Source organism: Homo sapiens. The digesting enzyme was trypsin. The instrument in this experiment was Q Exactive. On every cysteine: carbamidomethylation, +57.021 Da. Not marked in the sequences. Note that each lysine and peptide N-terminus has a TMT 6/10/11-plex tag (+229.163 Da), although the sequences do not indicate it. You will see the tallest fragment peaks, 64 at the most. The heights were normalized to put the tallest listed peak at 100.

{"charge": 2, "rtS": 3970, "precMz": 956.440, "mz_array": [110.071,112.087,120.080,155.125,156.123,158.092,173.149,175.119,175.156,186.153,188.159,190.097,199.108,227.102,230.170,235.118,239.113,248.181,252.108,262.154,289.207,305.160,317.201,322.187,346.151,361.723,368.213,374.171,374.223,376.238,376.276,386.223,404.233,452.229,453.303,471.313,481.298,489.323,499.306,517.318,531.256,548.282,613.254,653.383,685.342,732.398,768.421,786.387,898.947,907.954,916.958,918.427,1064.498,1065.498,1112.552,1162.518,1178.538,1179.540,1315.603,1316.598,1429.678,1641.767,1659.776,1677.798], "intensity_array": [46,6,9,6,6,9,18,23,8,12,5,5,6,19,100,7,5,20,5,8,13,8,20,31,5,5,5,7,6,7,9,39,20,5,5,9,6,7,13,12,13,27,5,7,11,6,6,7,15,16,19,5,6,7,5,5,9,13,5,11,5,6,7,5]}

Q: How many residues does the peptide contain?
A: 13 amino acid residues.

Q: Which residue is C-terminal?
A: Arginine, symbol R.

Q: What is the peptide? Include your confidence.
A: SS(ph)IHNFMTHPEFR
Confidence in the match: 98%

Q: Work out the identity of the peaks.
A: 175.12 y1; 322.19 y2; 548.28 y4; 685.34 y5; 786.39 y6; 1064.50 y8; 1178.54 y9; 1315.60 y10; 317.20 b1; 158.09 y1-NH3; 305.16 y2-NH3; 531.26 y4-NH3; 386.22 b2-H3PO4; 499.31 b3-H3PO4; 289.21 a1; 374.17 int(PEF); 110.07 H immonium; 112.09 R-NH3 immonium; 120.08 F immonium; 230.17 whole tag; 1065.50 y8 isotope; 1179.54 y9 isotope

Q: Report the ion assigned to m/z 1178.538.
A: m/z 1178.538 is assigned as y9, that is, the last 9 residues (NFMTHPEFR), charge 1+.